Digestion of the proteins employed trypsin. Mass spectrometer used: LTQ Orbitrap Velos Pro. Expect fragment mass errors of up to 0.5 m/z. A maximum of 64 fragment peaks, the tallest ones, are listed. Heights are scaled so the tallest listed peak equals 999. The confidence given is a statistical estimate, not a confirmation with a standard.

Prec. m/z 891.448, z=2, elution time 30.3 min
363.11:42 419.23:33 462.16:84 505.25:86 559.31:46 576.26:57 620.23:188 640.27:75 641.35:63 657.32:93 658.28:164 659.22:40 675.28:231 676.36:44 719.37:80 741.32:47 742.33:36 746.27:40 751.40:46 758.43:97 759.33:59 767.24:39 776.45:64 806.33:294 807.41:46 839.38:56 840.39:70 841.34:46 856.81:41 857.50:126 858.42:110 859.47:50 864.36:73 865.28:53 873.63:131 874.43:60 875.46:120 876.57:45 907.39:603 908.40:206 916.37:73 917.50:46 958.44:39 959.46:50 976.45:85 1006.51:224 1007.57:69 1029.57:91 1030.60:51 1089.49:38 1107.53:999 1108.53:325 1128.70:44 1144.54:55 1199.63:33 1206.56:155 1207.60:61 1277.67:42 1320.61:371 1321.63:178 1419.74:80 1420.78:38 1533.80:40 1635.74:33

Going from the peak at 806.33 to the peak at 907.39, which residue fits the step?
The observed gap, 101.06, agrees with the residue mass of threonine (T), 101.05.

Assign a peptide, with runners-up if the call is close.
1. TFNVNVTVTSVDGSDVK [99%]

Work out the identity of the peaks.
y11+ 1107.53, y9+ 907.39, y13+ 1320.61, y11+ M+1 1108.53, y8+ 806.33, b6+ 675.28, y10+ 1006.51, y9+ M+1 908.40, y6+ 620.23, y13+ M+1 1321.63, b6-NH3+ 658.28, y12+ 1206.56, b8-H2O+ 857.50, b8+ 875.46, b7-H2O+ or y15-H2O++ 758.43, b6-H2O+ 657.32, y5+ 505.25, b9+ 976.45, b4+ 462.16, y7+ 719.37, y14+ 1419.74, y10+ M+1 1007.57, b7+ 776.45, y12+ M+1 1207.60, b5+ 576.26, b11-H2O+ 1144.54, b9-NH3+ 959.46, b5-NH3+ 559.31, y8+ M+1 807.41, b8+ M+1 876.57, b6+ M+1 676.36, b3+ 363.11, b12+ 1277.67, b6-NH3+ M+1 659.22, y15+ 1533.80, b9-H2O+ 958.44, y14+ M+1 1420.78, y11-H2O+ 1089.49, b16+ 1635.74

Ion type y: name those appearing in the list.
y5, y6, y7, y8, y9, y10, y11, y12, y13, y14 and y15.

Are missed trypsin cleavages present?
Count: 0.

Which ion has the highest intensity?
The peak at m/z 1107.53 is assigned to y11+, which represents the last 11 residues (TVTSVDGSDVK), charge 1+.

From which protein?
DUF4333 domain-containing protein (A4S10_03164, A0A045JAX1), residues 85 to 101.